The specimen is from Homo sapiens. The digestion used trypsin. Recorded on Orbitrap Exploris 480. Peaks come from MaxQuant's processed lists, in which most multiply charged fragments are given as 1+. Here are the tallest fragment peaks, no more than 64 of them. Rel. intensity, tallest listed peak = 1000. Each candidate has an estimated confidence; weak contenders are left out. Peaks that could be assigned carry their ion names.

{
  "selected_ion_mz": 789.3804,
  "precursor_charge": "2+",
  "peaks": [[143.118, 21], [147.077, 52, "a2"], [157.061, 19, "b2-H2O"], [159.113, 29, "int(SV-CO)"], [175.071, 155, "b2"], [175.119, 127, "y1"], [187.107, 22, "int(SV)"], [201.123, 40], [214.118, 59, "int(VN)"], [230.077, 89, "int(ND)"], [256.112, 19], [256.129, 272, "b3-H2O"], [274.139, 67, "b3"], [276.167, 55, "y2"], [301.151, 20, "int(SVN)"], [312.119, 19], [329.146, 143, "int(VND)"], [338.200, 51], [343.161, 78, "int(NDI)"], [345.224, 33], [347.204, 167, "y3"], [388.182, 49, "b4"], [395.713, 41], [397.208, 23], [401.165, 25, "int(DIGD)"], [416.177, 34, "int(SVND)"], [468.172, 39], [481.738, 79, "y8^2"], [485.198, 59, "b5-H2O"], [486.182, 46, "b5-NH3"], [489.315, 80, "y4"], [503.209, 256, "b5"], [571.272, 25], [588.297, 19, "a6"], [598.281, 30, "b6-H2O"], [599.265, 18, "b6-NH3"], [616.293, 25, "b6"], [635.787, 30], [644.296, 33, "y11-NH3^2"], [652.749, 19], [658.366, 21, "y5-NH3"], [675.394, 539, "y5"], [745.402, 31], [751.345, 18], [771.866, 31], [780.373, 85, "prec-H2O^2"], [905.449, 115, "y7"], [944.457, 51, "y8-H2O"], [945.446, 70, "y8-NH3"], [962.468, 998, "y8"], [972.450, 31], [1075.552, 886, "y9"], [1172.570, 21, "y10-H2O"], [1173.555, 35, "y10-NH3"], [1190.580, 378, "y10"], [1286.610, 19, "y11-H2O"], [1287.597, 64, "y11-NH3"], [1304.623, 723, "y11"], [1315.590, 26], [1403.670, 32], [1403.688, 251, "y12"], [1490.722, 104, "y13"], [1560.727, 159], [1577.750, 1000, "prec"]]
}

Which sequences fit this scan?
SSVNDIGDDWK(me)ATR
How sure: fairly high, 90%

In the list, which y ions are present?
y1, y2, y3, y4, y5, y7, y8, y9, y10, y11, y12 and y13.

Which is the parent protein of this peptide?
Avidin (AVD, P02701, Gallus gallus), residues 125 to 138.

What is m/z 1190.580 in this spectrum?
The signal at m/z 1190.580 is annotated y10: the last 10 residues (DIGDDWKATR), charge 1+.

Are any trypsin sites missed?
None were missed.